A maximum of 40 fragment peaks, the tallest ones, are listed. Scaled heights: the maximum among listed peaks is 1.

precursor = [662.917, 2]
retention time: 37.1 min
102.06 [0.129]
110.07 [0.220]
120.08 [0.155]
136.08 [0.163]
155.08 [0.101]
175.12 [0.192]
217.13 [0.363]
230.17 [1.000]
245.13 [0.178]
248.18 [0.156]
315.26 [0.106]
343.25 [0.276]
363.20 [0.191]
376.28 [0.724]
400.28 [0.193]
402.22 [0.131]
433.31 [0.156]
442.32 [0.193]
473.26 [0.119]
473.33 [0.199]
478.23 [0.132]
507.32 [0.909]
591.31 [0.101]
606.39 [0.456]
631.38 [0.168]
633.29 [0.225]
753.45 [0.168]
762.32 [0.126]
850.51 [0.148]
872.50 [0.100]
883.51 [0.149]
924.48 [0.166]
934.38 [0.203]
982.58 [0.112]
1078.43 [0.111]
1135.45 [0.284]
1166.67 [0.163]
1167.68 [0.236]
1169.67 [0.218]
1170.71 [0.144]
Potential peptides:
1. [+229.1629]-LVSSGIYK[+229.1629] (confidence 90%)
Modified residues: a TMT 6/10/11-plex tag on the N-terminus and a TMT 6/10/11-plex tag on K8
Formula: C56[13C]8H107N11[15N]2O16
Theoretical neutral mass: 1323.8168 Da
Share of listed intensity explained: 29%
Stretches of unproven order: S3-Y7
Assignments:
136.08	Y immonium
230.17	intact tag
315.26	a1
343.25	b1
376.28	y1
442.32	b2
883.51	y6
982.58	y7

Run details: The sample was taken from Rattus norvegicus. The sample: material: adenohypophysis; multiplexed conditions: negative control and GnRH (gonadorelin) treated. Proteolysis: trypsin. Note that the data were acquired on Q Exactive HF with HCD fragmentation.